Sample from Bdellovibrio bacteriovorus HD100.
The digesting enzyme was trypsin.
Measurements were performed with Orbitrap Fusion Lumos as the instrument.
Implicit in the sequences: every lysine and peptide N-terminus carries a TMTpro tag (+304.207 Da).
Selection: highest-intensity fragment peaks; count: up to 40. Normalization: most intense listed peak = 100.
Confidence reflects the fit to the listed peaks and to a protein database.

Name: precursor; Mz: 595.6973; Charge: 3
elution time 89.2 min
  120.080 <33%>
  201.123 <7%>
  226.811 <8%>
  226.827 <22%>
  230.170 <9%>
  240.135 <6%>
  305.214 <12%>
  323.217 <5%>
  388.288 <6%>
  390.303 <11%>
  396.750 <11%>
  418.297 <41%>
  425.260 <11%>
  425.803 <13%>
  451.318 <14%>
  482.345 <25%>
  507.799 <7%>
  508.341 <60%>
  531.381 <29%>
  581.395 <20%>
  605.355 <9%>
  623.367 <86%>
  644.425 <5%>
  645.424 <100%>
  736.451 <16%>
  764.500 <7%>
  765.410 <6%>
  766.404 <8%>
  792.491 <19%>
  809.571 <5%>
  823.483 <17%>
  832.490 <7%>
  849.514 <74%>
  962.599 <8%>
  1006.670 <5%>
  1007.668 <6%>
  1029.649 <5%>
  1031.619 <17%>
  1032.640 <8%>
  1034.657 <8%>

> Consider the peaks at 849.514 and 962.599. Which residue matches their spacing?
gap=113.085; residue=leucine or isoleucine (L/I); residue mass=113.084

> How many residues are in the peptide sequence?
11 residues in total.

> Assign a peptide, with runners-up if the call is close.
LLNFGLSLDGK [high]

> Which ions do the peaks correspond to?
120.080 → F immonium
201.123 → internal-LS
305.214 → tag ion
390.303 → a1
418.297 → b1
451.318 → y1
508.341 → y2
531.381 → b2
605.355 → y3-H2O
623.367 → y3
645.424 → b3
736.451 → y4
764.500 → a4
792.491 → b4
823.483 → y5
832.490 → b5-NH3
849.514 → b5
962.599 → b6
1031.619 → b7-H2O